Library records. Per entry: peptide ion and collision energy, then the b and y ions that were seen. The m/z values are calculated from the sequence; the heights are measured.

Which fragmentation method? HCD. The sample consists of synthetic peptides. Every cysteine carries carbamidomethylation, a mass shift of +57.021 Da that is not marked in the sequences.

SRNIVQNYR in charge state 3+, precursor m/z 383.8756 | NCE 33
175.1190 29 y1
244.1404 12 b2
338.1823 14 y2
358.1833 89 b3
452.2252 35 y3
471.2674 100 b4
570.3358 17 b5
580.2838 84 y4
679.3522 8 y5
698.3944 2 b6

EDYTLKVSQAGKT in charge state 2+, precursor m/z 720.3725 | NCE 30
120.0655 13 y1
245.0768 55 b2
248.1605 40 y2
305.1819 29 y3
376.2191 38 y4
408.1401 31 b3
504.2776 14 y5
509.1878 35 b4
516.8060 25 y10^2
591.3097 51 y6
598.3377 100 y11^2
622.2719 19 b5
660.8433 27 b12^2
690.3781 54 y7
818.4730 88 y8
849.4352 25 b7
931.5571 44 y9
1032.6047 50 y10
1135.5630 21 b10
1192.5845 39 b11

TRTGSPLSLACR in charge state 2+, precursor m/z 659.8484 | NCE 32
175.1190 67 y1
258.1561 30 b2
359.2037 4 b3
400.7167 10 b8^2
406.1867 11 y3
408.7234 5 y7^2
492.7773 3 b10^2
503.2572 19 b5
519.2708 9 y4
606.3028 18 y5
609.3246 22 y11^2
713.3940 19 b7
719.3868 5 y6
800.4261 25 b8
816.4396 90 y7
903.4717 15 y8
913.5101 25 b9
960.4931 46 y9
984.5472 39 b10
1061.5408 100 y10
1144.5779 26 b11

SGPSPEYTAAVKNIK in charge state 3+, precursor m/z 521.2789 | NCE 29
145.0608 8 b2
147.1128 3 y1
242.1135 6 b3
260.1969 1 y2
301.2052 1 y5^2
329.1456 4 b4
336.7238 2 y6^2
372.2423 2 y7^2
374.2398 4 y3
422.7662 2 y8^2
502.3347 6 y4
504.2979 5 y9^2
568.8192 5 y10^2
601.4032 5 y5
617.3455 100 y11^2
660.8615 33 y12^2
672.4403 7 y6
709.3879 18 y13^2
737.8986 3 y14^2
743.4774 7 y7
844.5251 6 y8
1007.5884 8 y9
1136.6310 2 y10
1233.6837 1 y11

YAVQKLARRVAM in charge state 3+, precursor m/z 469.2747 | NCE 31
150.0583 3 y1
235.1077 18 b2
408.7473 2 y7^2
472.7947 9 y8^2
536.8240 37 y9^2
586.3582 100 y10^2
621.8768 89 y11^2

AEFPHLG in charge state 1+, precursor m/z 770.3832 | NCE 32
201.0870 17 b2
326.1823 51 y3
348.1554 16 b3
423.2350 100 y4
445.2082 7 b4
570.3035 17 y5
582.2671 47 b5
695.3511 25 b6
699.3461 2 y6

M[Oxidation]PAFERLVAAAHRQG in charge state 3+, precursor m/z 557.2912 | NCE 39
204.0979 4 y2
245.0954 18 b2
249.1326 16 y4^2
284.6512 9 y5^2
316.1326 9 b3
320.1697 6 y6^2
355.6883 10 y7^2
360.1990 19 y3
374.6760 7 b6^2
497.2579 33 y4
539.8151 19 y10^2
568.2950 39 y5
604.3364 18 y11^2
639.3322 43 y6
677.8705 86 y12^2
710.3693 63 y7
713.3891 100 y13^2
761.9155 83 y14^2
809.4377 21 y8
922.5217 16 y9